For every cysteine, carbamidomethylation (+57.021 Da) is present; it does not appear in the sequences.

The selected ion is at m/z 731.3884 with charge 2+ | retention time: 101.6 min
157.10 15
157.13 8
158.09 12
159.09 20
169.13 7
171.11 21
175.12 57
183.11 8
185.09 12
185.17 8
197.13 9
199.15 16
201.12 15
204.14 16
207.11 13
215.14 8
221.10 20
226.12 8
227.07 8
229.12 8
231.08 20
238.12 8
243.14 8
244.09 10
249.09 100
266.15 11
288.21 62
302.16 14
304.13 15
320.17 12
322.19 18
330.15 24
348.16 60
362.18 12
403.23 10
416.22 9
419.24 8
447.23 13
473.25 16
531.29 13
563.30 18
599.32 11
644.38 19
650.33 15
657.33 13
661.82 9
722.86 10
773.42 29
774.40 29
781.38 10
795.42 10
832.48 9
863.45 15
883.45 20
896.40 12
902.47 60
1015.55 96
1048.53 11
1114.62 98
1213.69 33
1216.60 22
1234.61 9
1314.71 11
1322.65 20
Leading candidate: M(ox)TVVLEELQDLR
Confidence: 99%
Lower-ranked matches: nothing close
Elemental formula: C62H108N16O22S; Calculated mass: 1460.7545 Da; Matched intensity: 63%; Cleavages seen: 10 of 11; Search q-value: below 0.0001
Peak labels: 249.09 [b2], 1114.62 [y9], 1015.55 [y8], 288.21 [y2], 348.16 [b3], 902.47 [y7], 175.12 [y1], 1213.69 [y10], 773.42 [y6], 330.15 [b3-H2O], 231.08 [b2-H2O], 221.10 [a2], 644.38 [y5], 199.15 [internal VV], 201.12 [internal TV], 531.29 [y4], 447.23 [b4], 320.17 [a3], 185.09 [b2-CH4SO], 158.09 [y1-NH3], 403.23 [y3], 244.09 [internal QD], 183.11 [internal TV-H2O], 229.12 [internal DL], 419.24 [a4], 215.14 [internal LE-CO], 243.14 [internal LE]

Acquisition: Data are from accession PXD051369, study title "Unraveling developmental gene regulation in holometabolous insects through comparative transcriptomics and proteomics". organism=Bombyx mori. Experimental condition: material: whole animal; time: egg, freshly laid (white); stage: egg. The proteins underwent trypsin digestion. Spectra from Orbitrap Exploris 480, fragmentation method HCD.